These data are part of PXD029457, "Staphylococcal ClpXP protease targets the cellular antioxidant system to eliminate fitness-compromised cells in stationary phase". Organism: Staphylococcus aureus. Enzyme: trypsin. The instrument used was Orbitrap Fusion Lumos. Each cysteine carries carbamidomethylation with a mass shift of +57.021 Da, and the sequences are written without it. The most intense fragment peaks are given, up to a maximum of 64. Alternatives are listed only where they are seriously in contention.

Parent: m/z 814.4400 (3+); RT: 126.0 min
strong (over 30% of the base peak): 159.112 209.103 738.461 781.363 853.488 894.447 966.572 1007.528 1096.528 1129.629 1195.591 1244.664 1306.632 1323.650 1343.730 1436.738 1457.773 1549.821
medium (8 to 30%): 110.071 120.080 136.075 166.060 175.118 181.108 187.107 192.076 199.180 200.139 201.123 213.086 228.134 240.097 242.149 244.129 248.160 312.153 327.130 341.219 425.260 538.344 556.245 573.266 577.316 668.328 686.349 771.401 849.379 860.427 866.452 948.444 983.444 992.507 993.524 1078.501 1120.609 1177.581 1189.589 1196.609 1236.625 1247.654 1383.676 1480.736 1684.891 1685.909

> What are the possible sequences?
1. SVEQSLINLNVDYLDSLLIHR (prob. 0.99)

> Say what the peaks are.
- y10, 1244.664
- y12, 1457.773
- y7, 853.488
- a2, 159.112
- y9, 1129.629
- y8, 966.572
- y6, 738.461
- y11, 1343.730
- b2, 187.107
- imm Y, 136.075
- y4, 538.344
- y3, 425.260
- y14, 1684.891
- internal-LIN, 341.219
- y1, 175.118
- imm H, 110.071

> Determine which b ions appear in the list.
b2.